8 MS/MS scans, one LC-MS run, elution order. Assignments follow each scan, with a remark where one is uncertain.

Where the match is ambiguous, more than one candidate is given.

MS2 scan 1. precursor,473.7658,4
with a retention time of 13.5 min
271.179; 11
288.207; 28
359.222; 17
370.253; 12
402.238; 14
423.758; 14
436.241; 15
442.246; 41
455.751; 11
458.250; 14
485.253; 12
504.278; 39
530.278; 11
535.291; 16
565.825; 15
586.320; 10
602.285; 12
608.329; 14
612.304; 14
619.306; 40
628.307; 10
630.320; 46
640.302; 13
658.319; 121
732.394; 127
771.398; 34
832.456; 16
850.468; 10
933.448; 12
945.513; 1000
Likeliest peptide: not identified

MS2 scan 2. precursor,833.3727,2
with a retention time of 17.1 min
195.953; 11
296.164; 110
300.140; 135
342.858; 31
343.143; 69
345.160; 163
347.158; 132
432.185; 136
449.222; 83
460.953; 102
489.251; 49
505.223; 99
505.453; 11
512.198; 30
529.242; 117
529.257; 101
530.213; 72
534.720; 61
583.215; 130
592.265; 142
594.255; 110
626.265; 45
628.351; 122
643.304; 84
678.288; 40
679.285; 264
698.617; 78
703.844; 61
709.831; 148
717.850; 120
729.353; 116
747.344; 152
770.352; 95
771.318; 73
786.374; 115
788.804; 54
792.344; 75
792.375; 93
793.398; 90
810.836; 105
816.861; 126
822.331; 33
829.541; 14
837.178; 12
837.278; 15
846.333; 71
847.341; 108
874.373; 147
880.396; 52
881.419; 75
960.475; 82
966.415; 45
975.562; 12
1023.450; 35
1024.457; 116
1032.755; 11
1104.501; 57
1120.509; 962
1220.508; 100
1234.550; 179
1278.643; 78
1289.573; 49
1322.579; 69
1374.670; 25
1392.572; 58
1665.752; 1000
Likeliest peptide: AC(cam)LSNPGSSLSSN(deam)DQK
Conf.: 35%
Also possible: AC(cam)LSNPGSSLSSNDQ(deam)K - 20%; something unlisted - 45%
Same sequence; the site is what is uncertain.
Identified fragments for the first candidate: 505.223 (y4); 592.265 (y5); 679.285 (y6); 792.375 (y7); 1023.450 (y10); 1120.509 (y11); 1234.550 (y12); 717.850 (y14^2); 345.160 (b3); 432.185 (b4); 874.373 (b9); 626.265 (b6-NH3); 529.257 (int. PGSSLS)

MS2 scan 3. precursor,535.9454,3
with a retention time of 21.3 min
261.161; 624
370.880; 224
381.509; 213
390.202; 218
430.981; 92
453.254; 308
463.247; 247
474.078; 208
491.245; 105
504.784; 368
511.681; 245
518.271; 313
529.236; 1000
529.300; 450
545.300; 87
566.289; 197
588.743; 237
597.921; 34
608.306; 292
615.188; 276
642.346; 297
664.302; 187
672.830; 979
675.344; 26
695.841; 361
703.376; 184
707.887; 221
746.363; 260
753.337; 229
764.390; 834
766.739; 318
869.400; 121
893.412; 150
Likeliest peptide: LFETEVPRDSAANR isolated at M+1
Conf.: 85%
Also possible: something unlisted - 15%
PTMs: none
Bonds covered: 5 of 13
Organism: Chlamydomonas reinhardtii
Identified fragments: 518.271 (y5); 608.306 (y11^2); 672.830 (y12^2); 746.363 (y13^2); 261.161 (b2); 390.202 (b3); 491.245 (b4)

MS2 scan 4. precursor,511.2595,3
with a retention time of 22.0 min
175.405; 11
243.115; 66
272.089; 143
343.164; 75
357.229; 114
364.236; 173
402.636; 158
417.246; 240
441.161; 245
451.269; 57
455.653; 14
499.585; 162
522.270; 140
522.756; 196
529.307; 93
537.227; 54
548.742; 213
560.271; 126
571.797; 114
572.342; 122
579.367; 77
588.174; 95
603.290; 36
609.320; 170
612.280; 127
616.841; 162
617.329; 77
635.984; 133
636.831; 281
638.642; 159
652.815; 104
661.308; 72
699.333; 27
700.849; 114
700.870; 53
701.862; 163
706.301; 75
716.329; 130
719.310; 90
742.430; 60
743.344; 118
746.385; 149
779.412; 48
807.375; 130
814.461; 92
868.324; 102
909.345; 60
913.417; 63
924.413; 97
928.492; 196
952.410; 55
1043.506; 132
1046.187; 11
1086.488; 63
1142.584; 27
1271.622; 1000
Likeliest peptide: MKEVDDAYKLYR isolated at M+1
Conf.: 99%
Also possible: none found
PTMs: none
Bonds covered: 7 of 11
Organism: Chlamydomonas reinhardtii
Identified fragments: 451.269 (y3); 579.367 (y4); 742.430 (y5); 928.492 (y7); 1043.506 (y8); 522.270 (y8^2); 1142.584 (y9); 571.797 (y9^2); 1271.622 (y10); 603.290 (b5); 952.410 (b8); 243.115 (b2-NH3); 924.413 (a8)

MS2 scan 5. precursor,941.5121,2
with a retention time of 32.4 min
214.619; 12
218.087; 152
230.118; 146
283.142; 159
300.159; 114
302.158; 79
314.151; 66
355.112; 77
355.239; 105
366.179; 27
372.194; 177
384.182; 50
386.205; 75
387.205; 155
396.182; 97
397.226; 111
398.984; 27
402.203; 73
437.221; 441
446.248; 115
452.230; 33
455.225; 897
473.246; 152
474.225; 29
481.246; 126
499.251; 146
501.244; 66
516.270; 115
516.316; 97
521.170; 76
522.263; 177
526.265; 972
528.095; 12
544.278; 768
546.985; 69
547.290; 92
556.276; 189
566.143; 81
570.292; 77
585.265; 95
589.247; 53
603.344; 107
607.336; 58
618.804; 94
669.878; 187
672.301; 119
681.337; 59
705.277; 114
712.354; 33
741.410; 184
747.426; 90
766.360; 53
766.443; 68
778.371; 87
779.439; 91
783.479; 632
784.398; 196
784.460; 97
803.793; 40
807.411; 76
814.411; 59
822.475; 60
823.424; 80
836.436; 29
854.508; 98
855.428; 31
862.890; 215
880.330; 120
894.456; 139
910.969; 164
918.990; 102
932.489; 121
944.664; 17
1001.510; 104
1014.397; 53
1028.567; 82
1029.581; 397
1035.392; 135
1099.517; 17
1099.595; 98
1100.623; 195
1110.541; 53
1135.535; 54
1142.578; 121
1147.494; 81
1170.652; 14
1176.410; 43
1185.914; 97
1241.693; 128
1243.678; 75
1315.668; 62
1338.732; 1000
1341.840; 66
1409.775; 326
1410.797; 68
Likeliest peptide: SAAATAAPAAASSAPGLIEVR
Conf.: 99%
Also possible: none found
PTMs: none
Precursor mass error: +7.5 ppm
Bonds covered: 11 of 20
Organism: Chlamydomonas reinhardtii
Termini: one end was not made by the enzyme
Identified fragments: 516.316 (y4); 783.479 (y7); 854.508 (y8); 1028.567 (y10); 1099.595 (y11); 1170.652 (y12); 1241.693 (y13); 1338.732 (y14); 669.878 (y14^2); 1409.775 (y15); 230.118 (b3); 402.203 (b5); 544.278 (b7); 712.354 (b9); 1099.517 (b14); 386.205 (y3-NH3); 766.443 (y7-NH3); 283.142 (b4-H2O); 384.182 (b5-H2O); 455.225 (b6-H2O); 526.265 (b7-H2O); 836.436 (b11-H2O); 932.489 (precursor-H2O^2)

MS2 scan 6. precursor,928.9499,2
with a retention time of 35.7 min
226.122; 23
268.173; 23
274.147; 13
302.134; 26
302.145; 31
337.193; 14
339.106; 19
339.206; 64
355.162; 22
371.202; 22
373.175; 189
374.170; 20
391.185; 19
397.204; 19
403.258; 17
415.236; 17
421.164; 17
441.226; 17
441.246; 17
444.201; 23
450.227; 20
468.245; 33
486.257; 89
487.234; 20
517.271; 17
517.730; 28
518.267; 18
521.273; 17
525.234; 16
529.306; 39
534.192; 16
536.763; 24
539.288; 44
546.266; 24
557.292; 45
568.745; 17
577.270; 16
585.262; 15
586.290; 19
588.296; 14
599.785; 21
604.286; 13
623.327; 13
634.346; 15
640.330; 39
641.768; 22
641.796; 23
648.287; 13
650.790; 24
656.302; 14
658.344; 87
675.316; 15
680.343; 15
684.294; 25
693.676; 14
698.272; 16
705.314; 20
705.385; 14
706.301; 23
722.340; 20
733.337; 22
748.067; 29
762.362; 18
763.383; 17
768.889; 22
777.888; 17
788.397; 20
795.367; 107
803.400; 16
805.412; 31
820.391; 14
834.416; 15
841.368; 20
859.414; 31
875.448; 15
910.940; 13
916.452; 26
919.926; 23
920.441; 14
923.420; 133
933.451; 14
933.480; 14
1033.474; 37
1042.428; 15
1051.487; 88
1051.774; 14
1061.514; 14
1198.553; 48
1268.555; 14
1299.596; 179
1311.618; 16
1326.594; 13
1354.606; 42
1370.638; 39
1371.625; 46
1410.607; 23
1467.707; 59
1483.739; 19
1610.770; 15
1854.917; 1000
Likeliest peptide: TAEAIATFQQDYDNIR isolated at M+1
Conf.: 99%
Also possible: none found
PTMs: none
Bonds covered: 10 of 15
Organism: Chlamydomonas reinhardtii
Identified fragments: 517.271 (y4); 680.343 (y5); 795.367 (y6); 923.420 (y7); 1051.487 (y8); 1198.553 (y9); 599.785 (y9^2); 1299.596 (y10); 1370.638 (y11); 1483.739 (y12); 777.888 (y13^2); 302.134 (b3); 373.175 (b4); 486.257 (b5); 557.292 (b6); 658.344 (b7); 805.412 (b8); 933.480 (b9); 1061.514 (b10); 1033.474 (y8-H2O); 517.730 (y8-NH3^2); 641.796 (y10-NH3^2); 768.889 (y13-H2O^2); 355.162 (b4-H2O); 468.245 (b5-H2O); 539.288 (b6-H2O); 640.330 (b7-H2O); 916.452 (b9-NH3); 919.926 (precursor-NH3^2)

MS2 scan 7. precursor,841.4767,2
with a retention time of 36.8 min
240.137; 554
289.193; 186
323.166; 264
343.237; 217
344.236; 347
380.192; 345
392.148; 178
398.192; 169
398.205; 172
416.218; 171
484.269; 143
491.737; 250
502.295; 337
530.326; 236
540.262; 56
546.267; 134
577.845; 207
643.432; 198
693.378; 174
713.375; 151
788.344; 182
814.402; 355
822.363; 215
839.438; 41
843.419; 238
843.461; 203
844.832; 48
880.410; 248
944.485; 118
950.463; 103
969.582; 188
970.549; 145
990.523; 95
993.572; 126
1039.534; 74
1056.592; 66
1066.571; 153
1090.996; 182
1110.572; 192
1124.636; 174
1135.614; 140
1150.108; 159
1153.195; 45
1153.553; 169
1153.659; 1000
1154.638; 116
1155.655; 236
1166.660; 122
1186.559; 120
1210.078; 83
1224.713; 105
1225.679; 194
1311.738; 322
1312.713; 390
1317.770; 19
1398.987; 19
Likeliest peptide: ISGISAPSPTQLGQVVK
Conf.: 90%
Also possible: none found
PTMs: none
Precursor mass error: -1.3 ppm
Bonds covered: 7 of 16
Organism: Chlamydomonas reinhardtii
Termini: one end was not made by the enzyme
Identified fragments: 530.326 (y5); 969.582 (y9); 1056.592 (y10); 1153.659 (y11); 1224.713 (y12); 1311.738 (y13); 713.375 (b8); 1039.534 (b11); 240.137 (b3-H2O); 1135.614 (b12-NH3)

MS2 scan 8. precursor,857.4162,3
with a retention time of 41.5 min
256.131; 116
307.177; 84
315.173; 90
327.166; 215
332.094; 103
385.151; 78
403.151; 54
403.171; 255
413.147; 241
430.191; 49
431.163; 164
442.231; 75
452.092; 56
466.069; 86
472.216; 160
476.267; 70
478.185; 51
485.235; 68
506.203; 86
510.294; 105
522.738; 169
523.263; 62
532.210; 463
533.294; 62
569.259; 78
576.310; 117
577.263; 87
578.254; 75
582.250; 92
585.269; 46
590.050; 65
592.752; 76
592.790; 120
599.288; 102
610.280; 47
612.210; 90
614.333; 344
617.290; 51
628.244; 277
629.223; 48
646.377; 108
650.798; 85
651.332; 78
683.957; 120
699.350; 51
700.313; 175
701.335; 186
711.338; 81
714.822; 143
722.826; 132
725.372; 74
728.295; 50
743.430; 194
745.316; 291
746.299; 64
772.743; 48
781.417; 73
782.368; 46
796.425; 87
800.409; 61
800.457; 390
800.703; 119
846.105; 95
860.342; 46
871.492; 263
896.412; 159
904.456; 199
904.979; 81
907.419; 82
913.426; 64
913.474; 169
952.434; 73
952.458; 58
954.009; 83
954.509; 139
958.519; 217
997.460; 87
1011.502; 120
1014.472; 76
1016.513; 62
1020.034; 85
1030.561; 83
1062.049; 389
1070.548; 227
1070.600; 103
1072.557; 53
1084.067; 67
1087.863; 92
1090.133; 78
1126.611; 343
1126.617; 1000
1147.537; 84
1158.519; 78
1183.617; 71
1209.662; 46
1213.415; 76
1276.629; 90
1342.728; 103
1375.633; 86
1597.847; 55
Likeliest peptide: C(pyrocam)STVTNVDINAANTPASAGPLGLESK
Conf.: 70%
Also possible: something unlisted - 30%
Identified fragments: 476.267 (y4); 533.294 (y5); 646.377 (y6); 743.430 (y7); 800.457 (y8); 871.492 (y9); 958.519 (y10); 1126.611 (y12); 614.333 (y13^2); 1597.847 (y17); 913.474 (y19^2); 1020.034 (y21^2); 1070.548 (y22^2); 332.094 (b3); 431.163 (b4); 532.210 (b5); 745.316 (b7); 860.342 (b8); 1158.519 (b11); 315.173 (y6-NH3^2); 1209.662 (y13-H2O); 904.456 (y19-H2O^2); 954.009 (y20-H2O^2); 1011.502 (y21-NH3^2); 1062.049 (y22-NH3^2); 413.147 (b4-H2O); 628.244 (b6-H2O); 629.223 (b6-NH3); 728.295 (b7-NH3); 256.131 (int. PAS); 327.166 (int. PASA); 430.191 (int. TNVD); 442.231 (int. NVDI); 510.294 (int. PLGLE); 954.509 (y20-H2O^2+i)

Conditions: Derived from Chlamydomonas reinhardtii. Experimental condition: material: purified mitochondria; extract: immunoprecipitation eluate. The proteins were cleaved with trypsin. Measurements were performed with Q Exactive as the instrument.